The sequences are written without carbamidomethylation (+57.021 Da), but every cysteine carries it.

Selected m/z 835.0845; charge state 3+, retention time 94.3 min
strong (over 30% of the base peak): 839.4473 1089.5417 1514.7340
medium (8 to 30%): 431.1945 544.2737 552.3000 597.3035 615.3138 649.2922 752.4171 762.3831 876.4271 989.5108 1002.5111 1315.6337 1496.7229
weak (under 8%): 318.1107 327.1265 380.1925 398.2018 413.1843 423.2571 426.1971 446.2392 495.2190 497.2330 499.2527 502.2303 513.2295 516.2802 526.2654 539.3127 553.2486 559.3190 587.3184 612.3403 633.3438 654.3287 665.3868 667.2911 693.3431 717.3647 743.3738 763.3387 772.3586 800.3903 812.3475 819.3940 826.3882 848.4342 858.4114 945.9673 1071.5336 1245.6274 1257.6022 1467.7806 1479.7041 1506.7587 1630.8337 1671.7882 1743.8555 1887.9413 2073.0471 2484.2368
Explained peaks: y3 +YLK 423.2571, y4 +E 552.3000, y5 +I 665.3868, y6 +S 752.4171, y7 +S 839.4473, y8 +Y 1002.5111, y9 +S 1089.5417, y11 +GV 1245.6274, y14 +PGD 1514.7340, y20 2073.0471, b3 +EGM 318.1107, b4 +I 431.1945, b5 +L 544.2737, b6 +A 615.3138, b7 +F 762.3831, b9 +GG 876.4271, b10 +L 989.5108, b14 1315.6337, y9-H2O 1071.5336, y14-H2O 1496.7229, b4-H2O 413.1843, b5-H2O 526.2654, b6-H2O 597.3035, b9-H2O 858.4114, a5 516.2802, a6 587.3184, a9 848.4342, int PGDG 327.1265, int PGDGV 426.1971, int PGDGVS 513.2295
Shortlist:
1) EGMILAFGGLPGDGVSYSSIEYLK 99%
PTMs: none
Formula: C114H175N25O36S
Precursor error: -1.4 ppm
Matched intensity: 77%
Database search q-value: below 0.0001
From protein: Sex hormone-binding globulin (shbg, A0A1S3N6W1)
Observed mass: 2502.232 Da

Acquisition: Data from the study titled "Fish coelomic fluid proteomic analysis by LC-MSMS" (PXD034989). Protease: trypsin. Measured on timsTOF Pro.